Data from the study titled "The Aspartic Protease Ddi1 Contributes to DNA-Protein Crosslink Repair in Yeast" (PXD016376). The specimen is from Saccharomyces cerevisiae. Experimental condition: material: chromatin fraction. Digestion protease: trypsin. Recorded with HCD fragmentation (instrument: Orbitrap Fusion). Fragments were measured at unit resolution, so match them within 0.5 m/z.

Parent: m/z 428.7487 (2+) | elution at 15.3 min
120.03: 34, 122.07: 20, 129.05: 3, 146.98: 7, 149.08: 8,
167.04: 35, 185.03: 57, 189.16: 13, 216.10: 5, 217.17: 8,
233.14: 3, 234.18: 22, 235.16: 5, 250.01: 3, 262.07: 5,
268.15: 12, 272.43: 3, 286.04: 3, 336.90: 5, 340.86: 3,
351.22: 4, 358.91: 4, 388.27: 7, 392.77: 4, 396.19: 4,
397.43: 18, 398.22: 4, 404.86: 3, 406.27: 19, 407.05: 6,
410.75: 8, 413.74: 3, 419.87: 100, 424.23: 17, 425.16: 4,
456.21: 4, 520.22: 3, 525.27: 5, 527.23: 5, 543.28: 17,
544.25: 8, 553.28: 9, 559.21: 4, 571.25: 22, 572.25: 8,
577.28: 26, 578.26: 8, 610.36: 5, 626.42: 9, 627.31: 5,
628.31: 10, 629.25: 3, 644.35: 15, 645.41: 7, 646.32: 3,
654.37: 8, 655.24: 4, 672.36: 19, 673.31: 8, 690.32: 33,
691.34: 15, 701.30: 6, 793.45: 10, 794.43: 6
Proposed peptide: R[+10.0083]LGSFTR[+10.0083] - 0.99
Molecular formula: C24[13C]12H61N5[15N]8O10; Calculated mass: 855.4830 Da; Backbone bonds with an ion: 6 of 6; Precursor neutral mass: 855.483 Da
Fragment assignments:
y1: 185.03
y2: 286.04
y4: 520.22
y5: 577.28
y6: 690.32
b4: 424.23
b5: 571.25
b6: 672.36
y1-H2O: 167.04
y2-H2O: 268.15
y5-H2O: 559.21
b2-H2O: 262.07
b4-H2O: 406.27
b5-H2O: 553.28
b6-H2O: 654.37
a4: 396.19
a5: 543.28
a6: 644.35
precursor-H2O²⁺: 419.87
imm F: 120.03
b4 iso1: 425.16
b5 iso1: 572.25
y5 iso1: 578.26
y6 iso1: 691.34